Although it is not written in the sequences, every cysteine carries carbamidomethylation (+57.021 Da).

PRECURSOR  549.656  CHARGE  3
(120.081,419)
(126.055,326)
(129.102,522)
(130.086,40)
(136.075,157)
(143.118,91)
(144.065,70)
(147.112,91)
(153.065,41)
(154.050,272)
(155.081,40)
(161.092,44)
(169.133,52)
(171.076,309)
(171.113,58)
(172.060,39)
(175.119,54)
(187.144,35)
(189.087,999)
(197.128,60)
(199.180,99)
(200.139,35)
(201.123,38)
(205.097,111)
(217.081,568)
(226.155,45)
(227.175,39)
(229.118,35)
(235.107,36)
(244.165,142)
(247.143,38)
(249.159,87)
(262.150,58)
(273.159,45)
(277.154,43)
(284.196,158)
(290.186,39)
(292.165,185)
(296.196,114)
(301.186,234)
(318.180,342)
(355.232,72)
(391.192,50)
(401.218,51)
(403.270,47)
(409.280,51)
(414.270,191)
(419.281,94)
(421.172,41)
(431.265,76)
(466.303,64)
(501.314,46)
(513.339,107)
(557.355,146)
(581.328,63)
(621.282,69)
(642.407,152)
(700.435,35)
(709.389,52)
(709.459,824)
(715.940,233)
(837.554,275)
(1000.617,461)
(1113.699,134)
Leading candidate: SEFGIIYKPVVLGPK (confidence 0.99)
Modifications: none
Molecular formula: C80H127N17O20
Theoretical neutral mass: 1645.9443 Da
Bond coverage: 12 of 14
Protein: Inosine-5'-monophosphate dehydrogenase (guaB, B5Y6U0)
Residues whose order the peaks leave open: S1-E2, P9-V10
Assignments:
(120.081,419) = imm F
(126.055,326) = ?
(129.102,522) = y1-H2O
(130.086,40) = y1-NH3
(136.075,157) = imm Y
(143.118,91) = internal GI-CO
(144.065,70) = ?
(147.112,91) = y1
(153.065,41) = ?
(154.050,272) = ?
(155.081,40) = internal GP
(161.092,44) = ?
(169.133,52) = internal PV-CO
(171.076,309) = ?
(171.113,58) = internal GI
(172.060,39) = ?
(175.119,54) = ?
(187.144,35) = ?
(189.087,999) = a2
(197.128,60) = internal PV
(199.180,99) = internal II-CO
(200.139,35) = ?
(201.123,38) = ?
(205.097,111) = internal FG
(217.081,568) = b2
(226.155,45) = y2-H2O
(227.175,39) = internal II
(229.118,35) = ?
(235.107,36) = ?
(244.165,142) = y2
(247.143,38) = ?
(249.159,87) = internal IY-CO
(262.150,58) = ?
(273.159,45) = ?
(277.154,43) = internal IY
(284.196,158) = internal GII
(290.186,39) = ?
(292.165,185) = internal YK
(296.196,114) = internal PVV
(301.186,234) = y3
(318.180,342) = internal FGI
(355.232,72) = y7²⁺
(391.192,50) = ?
(401.218,51) = ?
(403.270,47) = ?
(409.280,51) = internal PVVL
(414.270,191) = y4
(419.281,94) = y8²⁺
(421.172,41) = b4
(431.265,76) = internal FGII
(466.303,64) = internal PVVLG
(501.314,46) = ?
(513.339,107) = y5
(557.355,146) = y10²⁺
(581.328,63) = ?
(621.282,69) = ?
(642.407,152) = y12²⁺
(700.435,35) = ?
(709.389,52) = ?
(709.459,824) = y7
(715.940,233) = y13²⁺
(837.554,275) = y8
(1000.617,461) = y9
(1113.699,134) = y10

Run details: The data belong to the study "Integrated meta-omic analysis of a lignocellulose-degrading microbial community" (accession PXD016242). Recorded for this sample: organism: SEM1b microbial consortium (Ruminiclostridium thermocellum, Coprothermobacter proteolyticus, Methanothermobacter thermautotrophicus and others); material: cells from culture; medium: spruce cellulose medium; time: 18 h. Protease for the digest: trypsin. The mass spectrometer used was Q Exactive, with HCD as the fragmentation method.